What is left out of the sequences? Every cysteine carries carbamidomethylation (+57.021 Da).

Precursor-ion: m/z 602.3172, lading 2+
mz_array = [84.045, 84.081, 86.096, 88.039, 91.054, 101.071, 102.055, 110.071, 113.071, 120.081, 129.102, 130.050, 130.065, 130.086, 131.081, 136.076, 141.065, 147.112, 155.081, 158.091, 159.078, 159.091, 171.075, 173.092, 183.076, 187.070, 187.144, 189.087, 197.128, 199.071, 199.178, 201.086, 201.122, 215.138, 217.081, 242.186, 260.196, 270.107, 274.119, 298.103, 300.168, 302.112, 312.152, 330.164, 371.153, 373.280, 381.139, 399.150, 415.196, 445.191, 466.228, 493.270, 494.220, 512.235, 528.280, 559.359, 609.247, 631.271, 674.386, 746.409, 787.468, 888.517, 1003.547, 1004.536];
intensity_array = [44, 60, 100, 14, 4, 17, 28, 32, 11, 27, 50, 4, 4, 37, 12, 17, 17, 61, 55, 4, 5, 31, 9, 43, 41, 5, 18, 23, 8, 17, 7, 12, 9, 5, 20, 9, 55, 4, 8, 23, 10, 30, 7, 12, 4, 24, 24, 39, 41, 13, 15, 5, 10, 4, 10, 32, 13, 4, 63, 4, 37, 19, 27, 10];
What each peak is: immonium L/I = 86.096, y5 = 674.386, y1 = 147.112, immonium K-NH3 = 84.081, y2 = 260.196, y1-H2O = 129.102, immonium E-H2O = 84.045, a2 = 173.092, int. LDW = 415.196, b2-H2O = 183.076, b4-H2O = 399.150, y6 = 787.468, y1-NH3 = 130.086, y4 = 559.359, immonium W = 159.091, int. DW = 302.112, a1 = 102.055, y8 = 1003.547, y3 = 373.280, b3-H2O = 298.103, int. DT-CO = 189.087, int. DT = 217.081, y7 = 888.517, int. TL-CO = 187.144, int. DT-H2O = 199.071, immonium D = 88.039, int. DTLD = 445.191, b2 = 201.086, int. DTL = 330.164, int. WL = 300.168, int. LDWL = 528.280, y2-H2O = 242.186, int. TL-H2O = 197.128, int. DW-CO = 274.119, int. DTL-H2O = 312.152, int. AD = 187.070, y8-H2O 2+ = 493.270, int. TL = 215.138, int. AD-CO = 159.078, b5-H2O = 512.235
Proposed sequence: EADTLDWLLK (prob. 99%)
PTMs: none
Formula: C55H86N12O18
Theoretical neutral mass: 1202.6183 Da
Mass error: +1.3 ppm
Explained intensity: 77%
Cleavages seen: 8 of 9
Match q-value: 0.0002
From protein: Uncharacterized protein (MEDL_52148, A0A8S3UCC4)
Residues: 165-174
Protein's organism: Mytilus edulis
Measured neutral mass: 1202.620 Da
Order taken from the database: E1-A2

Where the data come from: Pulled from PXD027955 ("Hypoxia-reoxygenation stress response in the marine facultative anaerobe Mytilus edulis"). Species: Mytilus edulis. Recorded for this sample: material: digestive gland mitochondria; extract: phosphoprotein enrichment; treatment: hypoxia-reoxygenation (10 min anoxia, 15 min reoxygenation). Digestion protease: trypsin. Tandem mass spectra were obtained on Q Exactive.